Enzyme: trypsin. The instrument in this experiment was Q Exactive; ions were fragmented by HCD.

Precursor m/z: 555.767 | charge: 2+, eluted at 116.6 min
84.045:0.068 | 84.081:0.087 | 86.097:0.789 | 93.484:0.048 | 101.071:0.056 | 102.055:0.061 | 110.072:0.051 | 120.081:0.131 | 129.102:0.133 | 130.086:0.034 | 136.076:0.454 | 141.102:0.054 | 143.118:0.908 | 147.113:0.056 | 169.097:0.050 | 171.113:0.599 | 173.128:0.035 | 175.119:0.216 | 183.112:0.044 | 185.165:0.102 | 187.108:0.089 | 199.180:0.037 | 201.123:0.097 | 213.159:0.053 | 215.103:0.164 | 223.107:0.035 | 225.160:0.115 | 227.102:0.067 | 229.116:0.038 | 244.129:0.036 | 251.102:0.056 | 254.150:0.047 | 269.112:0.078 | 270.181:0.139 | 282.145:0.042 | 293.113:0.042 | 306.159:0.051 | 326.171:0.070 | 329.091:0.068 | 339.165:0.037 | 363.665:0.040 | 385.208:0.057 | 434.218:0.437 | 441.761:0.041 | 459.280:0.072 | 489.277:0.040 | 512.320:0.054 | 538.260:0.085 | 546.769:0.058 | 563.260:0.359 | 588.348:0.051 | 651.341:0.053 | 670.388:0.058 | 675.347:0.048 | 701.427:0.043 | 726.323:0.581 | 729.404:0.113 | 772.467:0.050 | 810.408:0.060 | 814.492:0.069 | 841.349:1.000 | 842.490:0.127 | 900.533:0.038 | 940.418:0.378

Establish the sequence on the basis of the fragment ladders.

The precursor ion at m/z 555.767 carries charge 2+, so its neutral mass is 1109.519 Da.

The y-ion series, read from the C-terminus, with a start of 19.018 (water plus a proton):
y1 175.119: +156.101 = R
y2 306.159: +131.040 = M
y ion 434.218: +128.059 = a gap consistent with Q, or A + G
y ion 563.260: +129.042 = E
y ion 726.323: +163.063 = Y
y ion 841.349: +115.026 = D
y ion 940.418: +99.069 = V
End of the y ladder to MH+: 170.11 = a gap consistent with A + V, or G + L/I

Take a proton (1.007) as the start and read the b series from the N-terminus:
b2 171.113: +170.106 = a gap consistent with A + V, or G + L/I
b3 270.181: +99.068 = V
b4 385.208: +115.027 = D

So far the sequence reads {170.106}VDYE{128.059}MR, with masses in place of the unread parts.

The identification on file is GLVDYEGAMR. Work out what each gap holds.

- GL: calculated 170.106, observed 170.106
- GA: calculated 128.059, observed 128.059
Peptide mass: 1109.518 Da (calculated).

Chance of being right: 99%
Matched peaks:
  84.05 imm E-H2O
  86.10 imm L/I
  102.06 imm E
  136.08 imm Y
  143.12 a2
  171.11 b2
  175.12 y1
  185.17 internal LV-CO
  187.11 internal VD-CO
  213.16 internal LV
  215.10 internal VD
  270.18 b3
  293.11 internal YE
  306.16 y2
  363.67 y6 2+
  385.21 b4
  434.22 y4
  563.26 y5
  726.32 y6
  841.35 y7
  940.42 y8